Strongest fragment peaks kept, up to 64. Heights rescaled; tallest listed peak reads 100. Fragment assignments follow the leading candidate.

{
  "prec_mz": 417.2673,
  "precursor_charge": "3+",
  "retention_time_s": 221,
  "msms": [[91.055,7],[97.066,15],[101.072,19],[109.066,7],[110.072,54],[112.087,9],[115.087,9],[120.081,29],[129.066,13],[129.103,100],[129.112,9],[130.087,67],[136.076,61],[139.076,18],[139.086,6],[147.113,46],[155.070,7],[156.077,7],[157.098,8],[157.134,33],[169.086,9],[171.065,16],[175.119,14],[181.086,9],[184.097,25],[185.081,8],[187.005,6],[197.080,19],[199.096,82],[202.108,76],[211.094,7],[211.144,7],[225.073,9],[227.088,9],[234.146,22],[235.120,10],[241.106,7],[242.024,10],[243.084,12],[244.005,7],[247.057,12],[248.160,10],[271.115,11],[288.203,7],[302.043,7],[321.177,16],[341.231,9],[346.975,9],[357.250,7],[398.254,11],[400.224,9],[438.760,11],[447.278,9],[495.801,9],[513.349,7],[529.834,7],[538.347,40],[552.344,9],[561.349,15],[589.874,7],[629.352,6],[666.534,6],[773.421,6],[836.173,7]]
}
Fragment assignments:
112.087	imm(R-NH3)
129.103	y1-H2O
129.112	imm(R)
130.087	y1-NH3
147.113	y1
157.134	a2
248.160	b5²⁺
341.231	b3
357.250	y3
398.254	b4
438.760	b8-NH3²⁺
447.278	b8²⁺
495.801	b9²⁺
513.349	y4
552.344	b10²⁺
589.874	y10²⁺
Call: AIRGPNKRPLK
Assignment confidence: 0.99
Molecular formula: C55H100N20O13
Calculated mass: 1248.7779 Da
Explained intensity: 31%
Bonds covered: 8 of 10
Protein match: DNA-directed RNA polymerase subunit beta' (rpoC, A0A0K2G9J9)
Location: 316-326
Species: Nitrospira moscoviensis
Precursor neutral mass: 1248.780 Da

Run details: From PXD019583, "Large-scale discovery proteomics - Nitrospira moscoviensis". Organism: Nitrospira moscoviensis. Conditions of this sample: strain: M-1; genome: NZ_CP011801.1; material: cells; medium: NOB mineral salts medium with nitrite; setting: membrane bioreactor, steady state; extract: membrane protein fraction (DDM solubilised). Protease: trypsin. Instrument | Q Exactive.